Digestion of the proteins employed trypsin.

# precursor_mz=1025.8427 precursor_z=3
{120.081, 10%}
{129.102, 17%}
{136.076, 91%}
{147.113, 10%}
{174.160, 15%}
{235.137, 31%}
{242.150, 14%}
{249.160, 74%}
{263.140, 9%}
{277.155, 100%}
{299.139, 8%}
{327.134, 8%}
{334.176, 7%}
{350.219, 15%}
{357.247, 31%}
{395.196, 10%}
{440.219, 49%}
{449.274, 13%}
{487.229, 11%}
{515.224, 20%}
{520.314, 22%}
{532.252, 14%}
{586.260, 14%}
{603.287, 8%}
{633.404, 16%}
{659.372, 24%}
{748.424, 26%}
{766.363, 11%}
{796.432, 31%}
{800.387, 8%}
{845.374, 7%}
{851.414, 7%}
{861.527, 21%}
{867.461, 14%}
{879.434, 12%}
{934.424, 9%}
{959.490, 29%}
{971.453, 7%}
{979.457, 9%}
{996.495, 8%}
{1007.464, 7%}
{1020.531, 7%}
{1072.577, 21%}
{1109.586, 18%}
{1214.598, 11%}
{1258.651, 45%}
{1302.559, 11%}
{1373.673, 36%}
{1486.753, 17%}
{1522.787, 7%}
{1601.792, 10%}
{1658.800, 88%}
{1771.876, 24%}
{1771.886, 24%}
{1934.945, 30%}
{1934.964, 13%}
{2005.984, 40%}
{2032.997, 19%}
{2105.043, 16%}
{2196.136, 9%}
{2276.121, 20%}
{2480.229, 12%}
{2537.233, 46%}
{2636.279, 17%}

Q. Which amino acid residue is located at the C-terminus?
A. K (lysine).

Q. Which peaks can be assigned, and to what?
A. y1+ +K (147.113), y3+ +PL (357.247), y6+ +SSQ (659.372), y7+ +H (796.432), y8+ +Y (959.490), y9+ +L (1072.577), y11+ +GE (1258.651), y12+ +D (1373.673), y13+ +I (1486.753), y14+ +D (1601.792), y15+ +G (1658.800), y16+ +I (1771.886), y17+ +Y (1934.945), y18+ +A (2005.984), y19+ +V (2105.043), y21+ +GN (2276.121), y23+ +GF (2480.229), y24+ +G (2537.233), y25+ +V (2636.279), y25+++ (879.434), b2+ +LY (277.155), b3+ +Y (440.219), b7+ (800.387), b9+ +GN (971.453), y1-H2O+ (129.102), a2+ (249.160), int. YV (263.140), int. YY-CO (299.139), int. YY (327.134), int. VAY (334.176), imm F (120.081), imm Y (136.076)

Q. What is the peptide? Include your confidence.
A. LYYVGGFGNVAYIGDIDGELYHSSQPLK
How sure: 99%